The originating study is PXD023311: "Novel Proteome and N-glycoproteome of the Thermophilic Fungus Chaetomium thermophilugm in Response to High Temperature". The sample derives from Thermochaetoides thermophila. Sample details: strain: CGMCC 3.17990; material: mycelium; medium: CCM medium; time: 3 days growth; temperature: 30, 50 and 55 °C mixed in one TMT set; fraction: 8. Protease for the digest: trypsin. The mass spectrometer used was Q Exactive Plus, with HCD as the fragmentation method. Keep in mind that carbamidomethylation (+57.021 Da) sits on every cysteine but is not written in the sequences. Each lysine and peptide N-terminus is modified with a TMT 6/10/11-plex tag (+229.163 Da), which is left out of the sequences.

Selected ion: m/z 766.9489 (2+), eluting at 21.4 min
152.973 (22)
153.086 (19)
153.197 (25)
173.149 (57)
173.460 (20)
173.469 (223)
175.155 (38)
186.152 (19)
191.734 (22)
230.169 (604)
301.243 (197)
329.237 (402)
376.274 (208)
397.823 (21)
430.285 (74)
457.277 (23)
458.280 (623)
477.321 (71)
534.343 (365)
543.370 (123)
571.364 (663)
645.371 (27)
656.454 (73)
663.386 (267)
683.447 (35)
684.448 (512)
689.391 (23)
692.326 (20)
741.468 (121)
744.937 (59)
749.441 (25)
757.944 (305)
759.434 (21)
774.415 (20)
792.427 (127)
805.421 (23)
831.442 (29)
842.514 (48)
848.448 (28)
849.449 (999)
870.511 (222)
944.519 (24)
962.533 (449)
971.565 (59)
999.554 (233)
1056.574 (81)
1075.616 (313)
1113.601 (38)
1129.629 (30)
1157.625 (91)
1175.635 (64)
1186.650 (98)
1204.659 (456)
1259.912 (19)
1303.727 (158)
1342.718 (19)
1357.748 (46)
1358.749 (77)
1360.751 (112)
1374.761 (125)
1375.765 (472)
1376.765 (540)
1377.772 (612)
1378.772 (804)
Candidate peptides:
* VELIGEEGTK	99%
Modified residues: only the fixed ones | Chemical formula: C62[13C]8H119N13[15N]2O22 | Calculated mass: 1531.8863 Da | Precursor error: -2.0 ppm | Bond coverage: 9 of 9 | From protein: NADH-ubiquinone oxidoreductase-like protein (CTHT_0063510, G0SEF0) | Position in protein: 114-123 | Taxon: Chaetomium thermophilum | Order not shown by the fragments: none
Ion assignments:
152.973 (22) <?>
153.086 (19) <?>
153.197 (25) <?>
173.149 (57) <?>
173.460 (20) <?>
173.469 (223) <?>
175.155 (38) <?>
186.152 (19) <?>
191.734 (22) <?>
230.169 (604) <intact tag>
301.243 (197) <a1>
329.237 (402) <b1>
376.274 (208) <y1>
397.823 (21) <?>
430.285 (74) <a2>
457.277 (23) <?>
458.280 (623) <b2>
477.321 (71) <y2>
534.343 (365) <y3>
543.370 (123) <a3>
571.364 (663) <b3>
645.371 (27) <y4-H2O>
656.454 (73) <a4>
663.386 (267) <y4>
683.447 (35) <?>
684.448 (512) <b4>
689.391 (23) <?>
692.326 (20) <?>
741.468 (121) <b5>
744.937 (59) <?>
749.441 (25) <?>
757.944 (305) <p-H2O++>
759.434 (21) <?>
774.415 (20) <y5-H2O>
792.427 (127) <y5>
805.421 (23) <?>
831.442 (29) <y6-H2O>
842.514 (48) <a6>
848.448 (28) <?>
849.449 (999) <y6>
870.511 (222) <b6>
944.519 (24) <y7-H2O>
962.533 (449) <y7>
971.565 (59) <a7>
999.554 (233) <b7>
1056.574 (81) <b8>
1075.616 (313) <y8>
1113.601 (38) <?>
1129.629 (30) <a9>
1157.625 (91) <b9>
1175.635 (64) <?>
1186.650 (98) <y9-H2O>
1204.659 (456) <y9>
1259.912 (19) <?>
1303.727 (158) <?>
1342.718 (19) <?>
1357.748 (46) <?>
1358.749 (77) <?>
1360.751 (112) <?>
1374.761 (125) <?>
1375.765 (472) <?>
1376.765 (540) <?>
1377.772 (612) <?>
1378.772 (804) <?>